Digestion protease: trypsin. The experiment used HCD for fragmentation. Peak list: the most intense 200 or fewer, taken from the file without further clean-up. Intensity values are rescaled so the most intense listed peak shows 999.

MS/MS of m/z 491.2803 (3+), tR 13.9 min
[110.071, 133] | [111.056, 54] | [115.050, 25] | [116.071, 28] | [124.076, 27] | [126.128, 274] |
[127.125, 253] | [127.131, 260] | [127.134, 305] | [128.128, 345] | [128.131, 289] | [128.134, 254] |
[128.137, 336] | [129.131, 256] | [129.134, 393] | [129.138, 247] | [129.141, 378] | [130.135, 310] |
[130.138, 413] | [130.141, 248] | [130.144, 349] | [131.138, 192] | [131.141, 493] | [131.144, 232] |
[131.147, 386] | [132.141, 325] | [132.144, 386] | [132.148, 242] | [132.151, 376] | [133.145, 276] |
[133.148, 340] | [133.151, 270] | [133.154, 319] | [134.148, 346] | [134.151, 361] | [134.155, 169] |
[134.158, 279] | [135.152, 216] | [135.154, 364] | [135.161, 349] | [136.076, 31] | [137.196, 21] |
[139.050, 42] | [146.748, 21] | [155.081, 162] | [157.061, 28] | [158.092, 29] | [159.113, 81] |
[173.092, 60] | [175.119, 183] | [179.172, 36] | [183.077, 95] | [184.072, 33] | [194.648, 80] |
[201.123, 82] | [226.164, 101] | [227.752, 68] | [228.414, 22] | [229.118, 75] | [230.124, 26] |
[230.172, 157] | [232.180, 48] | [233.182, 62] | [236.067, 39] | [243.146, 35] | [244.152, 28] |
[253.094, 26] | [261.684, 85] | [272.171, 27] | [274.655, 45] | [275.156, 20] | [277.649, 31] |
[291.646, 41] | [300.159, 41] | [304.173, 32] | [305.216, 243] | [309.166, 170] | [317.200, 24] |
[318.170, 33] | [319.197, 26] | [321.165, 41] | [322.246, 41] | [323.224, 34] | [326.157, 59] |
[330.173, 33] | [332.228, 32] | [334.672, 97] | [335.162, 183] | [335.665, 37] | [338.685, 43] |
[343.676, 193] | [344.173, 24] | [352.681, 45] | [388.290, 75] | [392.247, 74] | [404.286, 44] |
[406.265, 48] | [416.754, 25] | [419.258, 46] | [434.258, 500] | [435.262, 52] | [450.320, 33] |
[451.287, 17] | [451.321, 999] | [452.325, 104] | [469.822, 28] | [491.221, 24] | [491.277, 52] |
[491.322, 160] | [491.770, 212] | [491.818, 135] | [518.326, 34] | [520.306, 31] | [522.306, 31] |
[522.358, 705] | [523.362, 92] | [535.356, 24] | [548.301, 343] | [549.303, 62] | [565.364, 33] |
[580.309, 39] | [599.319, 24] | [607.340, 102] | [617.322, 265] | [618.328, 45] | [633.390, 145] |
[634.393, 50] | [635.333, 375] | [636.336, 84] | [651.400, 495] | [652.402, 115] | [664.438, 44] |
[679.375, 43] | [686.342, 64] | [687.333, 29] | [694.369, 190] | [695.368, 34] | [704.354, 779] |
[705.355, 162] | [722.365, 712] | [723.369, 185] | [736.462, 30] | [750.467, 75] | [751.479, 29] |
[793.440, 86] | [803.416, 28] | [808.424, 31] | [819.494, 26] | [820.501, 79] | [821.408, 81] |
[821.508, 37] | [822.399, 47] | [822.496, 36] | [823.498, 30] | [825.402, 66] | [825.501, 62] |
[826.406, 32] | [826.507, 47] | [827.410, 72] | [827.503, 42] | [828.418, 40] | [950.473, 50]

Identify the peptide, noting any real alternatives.
(+304.21)-ENSSVEAK(+304.21) - almost certain

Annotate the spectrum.
451.321 y1; 704.354 b4-H2O; 722.365 b4; 522.358 y2; 434.258 b1; 651.400 y3; 131.141 reporter ion; 130.138 reporter ion; 129.134 reporter ion; 131.147 reporter ion; 132.144 reporter ion; 129.141 reporter ion; 132.151 reporter ion; 635.333 b3; 135.154 reporter ion; 134.151 reporter ion; 135.161 reporter ion; 130.144 reporter ion; 134.148 reporter ion; 128.128 reporter ion; 548.301 b2; 133.148 reporter ion; 128.137 reporter ion; 132.141 reporter ion; 133.154 reporter ion; 130.135 reporter ion; 127.134 reporter ion; 128.131 reporter ion; 134.158 reporter ion; 133.145 reporter ion; 126.128 reporter ion; 133.151 reporter ion; 617.322 b3-H2O; 127.131 reporter ion; 129.131 reporter ion; 128.134 reporter ion; 127.125 reporter ion; 130.141 reporter ion; 129.138 reporter ion; 305.216 whole tag; 132.148 reporter ion; 131.144 reporter ion; 135.152 reporter ion; 131.138 reporter ion; 694.369 a4; 723.369 b4 M+1; 134.155 reporter ion; 705.355 b4-H2O M+1; 633.390 y3-H2O; 652.402 y3 M+1; 452.325 y1 M+1; 607.340 a3; 226.164 y1++; 523.362 y2 M+1; 261.684 y2++; 636.336 b3 M+1; 201.123 int VE-CO; 229.118 int VE; 750.467 y4; 549.303 b2 M+1; 435.262 b1 M+1; 491.277 precursor+++; 634.393 y3-H2O M+1; 950.473 b6; 406.265 a1; 419.258 y5++; 618.328 b3-H2O M+1; 695.368 a4 M+1; 520.306 a2; 803.416 b5-H2O; 230.124 int VE M+1; 819.494 y5-H2O; 317.200 y3-H2O++

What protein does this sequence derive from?
Cyclin-dependent kinase 12 (CDK12, Q9NYV4), residues 431 to 438.